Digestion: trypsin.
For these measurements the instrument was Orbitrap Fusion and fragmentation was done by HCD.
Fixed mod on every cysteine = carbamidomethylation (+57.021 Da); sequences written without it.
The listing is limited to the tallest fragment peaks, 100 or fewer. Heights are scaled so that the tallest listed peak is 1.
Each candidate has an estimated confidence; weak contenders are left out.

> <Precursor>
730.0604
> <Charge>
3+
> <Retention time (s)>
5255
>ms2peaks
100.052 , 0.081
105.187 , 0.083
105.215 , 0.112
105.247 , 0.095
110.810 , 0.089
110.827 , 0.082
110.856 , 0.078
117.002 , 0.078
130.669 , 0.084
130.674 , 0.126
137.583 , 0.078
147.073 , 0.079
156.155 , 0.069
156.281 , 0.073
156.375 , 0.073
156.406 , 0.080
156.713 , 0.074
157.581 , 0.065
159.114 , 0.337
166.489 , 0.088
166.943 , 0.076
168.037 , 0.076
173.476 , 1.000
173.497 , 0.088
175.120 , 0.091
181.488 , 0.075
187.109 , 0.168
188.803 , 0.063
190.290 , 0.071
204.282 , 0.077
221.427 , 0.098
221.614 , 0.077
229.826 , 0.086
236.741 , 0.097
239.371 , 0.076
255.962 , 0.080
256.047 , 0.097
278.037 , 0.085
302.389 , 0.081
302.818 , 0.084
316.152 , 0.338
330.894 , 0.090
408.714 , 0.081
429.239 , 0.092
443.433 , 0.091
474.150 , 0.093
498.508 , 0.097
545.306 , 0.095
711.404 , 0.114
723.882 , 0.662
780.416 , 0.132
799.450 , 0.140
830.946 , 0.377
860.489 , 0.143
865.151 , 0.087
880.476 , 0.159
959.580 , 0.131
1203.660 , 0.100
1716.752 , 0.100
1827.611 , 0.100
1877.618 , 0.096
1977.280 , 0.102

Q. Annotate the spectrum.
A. 159.114 a2 | 175.120 y1 | 187.109 b2 | 316.152 b3 | 429.239 b4 | 723.882 y13++ | 780.416 y14++ | 799.450 b8 | 830.946 y15++ | 860.489 y7 | 880.476 y16++ | 1203.660 y10

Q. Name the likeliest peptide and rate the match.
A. SVELVTLGGETELDKTVIER (0.99)

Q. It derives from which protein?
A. Chemotaxis protein CheA (cheA-1, Q72BP0), residues 412 to 431.